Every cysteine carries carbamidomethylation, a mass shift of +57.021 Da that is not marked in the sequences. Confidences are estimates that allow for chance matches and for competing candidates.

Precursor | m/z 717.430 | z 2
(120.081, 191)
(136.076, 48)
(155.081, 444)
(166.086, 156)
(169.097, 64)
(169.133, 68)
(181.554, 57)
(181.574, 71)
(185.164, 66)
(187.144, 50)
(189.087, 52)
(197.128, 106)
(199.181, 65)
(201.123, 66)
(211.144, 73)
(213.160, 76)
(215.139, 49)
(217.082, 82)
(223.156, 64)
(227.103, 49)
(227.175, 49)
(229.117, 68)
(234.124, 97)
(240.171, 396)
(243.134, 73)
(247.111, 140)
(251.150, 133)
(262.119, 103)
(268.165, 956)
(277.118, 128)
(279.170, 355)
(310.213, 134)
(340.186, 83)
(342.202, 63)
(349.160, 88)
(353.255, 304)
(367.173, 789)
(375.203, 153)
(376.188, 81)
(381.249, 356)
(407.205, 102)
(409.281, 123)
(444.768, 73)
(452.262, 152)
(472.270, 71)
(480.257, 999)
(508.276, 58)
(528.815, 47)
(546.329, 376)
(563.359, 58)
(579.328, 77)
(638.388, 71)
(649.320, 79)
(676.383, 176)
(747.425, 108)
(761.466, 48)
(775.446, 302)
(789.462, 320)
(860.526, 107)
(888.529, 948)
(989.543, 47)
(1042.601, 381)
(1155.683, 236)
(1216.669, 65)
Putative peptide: TQHIPVLVPGIIF (firm)
Molecular formula: C70H112N16O16; Explained intensity: 70%; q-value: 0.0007; Protein match: Cullin-associated NEDD8-dissociated protein 1 (CAND1, Q86VP6); Position in protein: 470-482; Neutral mass: 1432.845 Da
Assigned peaks:
(120.081, 191) imm(F)
(136.076, 48) ?
(155.081, 444) int. PG
(166.086, 156) y1
(169.097, 64) ?
(169.133, 68) int. PV-28
(181.554, 57) ?
(181.574, 71) ?
(185.164, 66) int. VL-28
(187.144, 50) ?
(189.087, 52) ?
(197.128, 106) int. PV
(199.181, 65) int. II-28
(201.123, 66) ?
(211.144, 73) int. IP
(213.160, 76) int. VL
(215.139, 49) ?
(217.082, 82) ?
(223.156, 64) int. HI-28
(227.103, 49) ?
(227.175, 49) int. II
(229.117, 68) ?
(234.124, 97) ?
(240.171, 396) ?
(243.134, 73) ?
(247.111, 140) ?
(251.150, 133) int. HI
(262.119, 103) ?
(268.165, 956) int. PGI
(277.118, 128) ?
(279.170, 355) y2
(310.213, 134) int. IPV
(340.186, 83) ?
(342.202, 63) ?
(349.160, 88) b3-18
(353.255, 304) ?
(367.173, 789) b3
(375.203, 153) ?
(376.188, 81) ?
(381.249, 356) int. PGII
(407.205, 102) ?
(409.281, 123) int. PVLV
(444.768, 73) b8^2+
(452.262, 152) a4
(472.270, 71) ?
(480.257, 999) b4
(508.276, 58) ?
(528.815, 47) ?
(546.329, 376) y5
(563.359, 58) int. PVLVPG
(579.328, 77) ?
(638.388, 71) ?
(649.320, 79) ?
(676.383, 176) b6
(747.425, 108) ?
(761.466, 48) a7
(775.446, 302) ?
(789.462, 320) b7
(860.526, 107) ?
(888.529, 948) b8
(989.543, 47) ?
(1042.601, 381) b10
(1155.683, 236) b11
(1216.669, 65) ?

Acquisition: The material is from Homo sapiens. Digest: chymotrypsin. The peptide ions were fragmented by HCD; the mass spectrometer was Orbitrap Eclipse.